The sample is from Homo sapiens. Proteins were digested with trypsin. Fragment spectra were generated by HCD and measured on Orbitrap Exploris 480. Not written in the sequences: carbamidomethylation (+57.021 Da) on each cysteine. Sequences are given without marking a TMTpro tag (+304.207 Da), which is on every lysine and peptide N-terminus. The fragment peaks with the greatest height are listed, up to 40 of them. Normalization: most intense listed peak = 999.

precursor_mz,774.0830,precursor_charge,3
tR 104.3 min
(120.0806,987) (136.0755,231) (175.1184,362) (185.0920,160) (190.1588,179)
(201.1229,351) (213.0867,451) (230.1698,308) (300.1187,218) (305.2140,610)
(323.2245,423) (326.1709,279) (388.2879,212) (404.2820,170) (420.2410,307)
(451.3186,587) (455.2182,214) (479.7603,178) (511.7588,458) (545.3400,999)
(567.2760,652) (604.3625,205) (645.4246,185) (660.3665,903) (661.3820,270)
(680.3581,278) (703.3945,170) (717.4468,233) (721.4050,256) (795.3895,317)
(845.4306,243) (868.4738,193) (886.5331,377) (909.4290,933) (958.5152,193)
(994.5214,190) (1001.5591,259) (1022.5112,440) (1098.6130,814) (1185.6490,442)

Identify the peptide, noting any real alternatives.
DM(ox)IDNLLSPDLIDGVLTR (very strong, 99%)

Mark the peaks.
175.1184 = y1, 185.0920 = int SP, 201.1229 = int LS, 213.0867 = int PD, 300.1187 = int SPD, 305.2140 = whole tag, 326.1709 = int PDL, 420.2410 = b1, 545.3400 = y5, 567.2760 = b2, 660.3665 = y6, 680.3581 = b3, 795.3895 = b4, 845.4306 = b5-CH4SO, 868.4738 = y16-H2O++, 886.5331 = y8, 909.4290 = b5, 958.5152 = b6-CH4SO, 994.5214 = a6, 1001.5591 = y9, 1022.5112 = b6, 1098.6130 = y10, 1185.6490 = y11

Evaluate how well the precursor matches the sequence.
The m/z calculates to 774.0845, so the error is -1.9 ppm.

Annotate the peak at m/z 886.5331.
The signal at m/z 886.5331 corresponds to y8, namely the last 8 residues (LIDGVLTR), charge 1+.

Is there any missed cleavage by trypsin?
No missed cleavages.

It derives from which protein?
Glia-derived nexin (SERPINE2, P07093), residues 163 to 180.